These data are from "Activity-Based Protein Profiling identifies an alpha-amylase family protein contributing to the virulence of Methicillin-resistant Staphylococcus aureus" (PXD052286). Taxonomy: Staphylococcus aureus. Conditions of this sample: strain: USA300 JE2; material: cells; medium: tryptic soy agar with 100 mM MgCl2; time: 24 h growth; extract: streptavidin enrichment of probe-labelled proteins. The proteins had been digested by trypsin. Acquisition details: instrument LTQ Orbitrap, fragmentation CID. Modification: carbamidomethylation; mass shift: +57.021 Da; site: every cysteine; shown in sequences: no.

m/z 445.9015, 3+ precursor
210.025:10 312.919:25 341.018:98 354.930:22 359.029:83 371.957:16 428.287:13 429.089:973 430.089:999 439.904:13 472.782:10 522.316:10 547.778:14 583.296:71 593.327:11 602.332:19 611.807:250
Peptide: IGAYQIENDGKK (confidence 90%)
Modified residues: none | Elemental formula: C58H94N16O20 | Calculated monoisotopic mass: 1334.6830 Da | Explained intensity: 13% | Protein: Translation initiation factor IF-2 (infB, P65133) | Location: 246-257 | Precursor neutral mass: 1334.683 Da
Matched peaks: 439.904 [parent-18^3], 547.778 [y_9^2], 583.296 [y_10^2], 611.807 [y_11^2]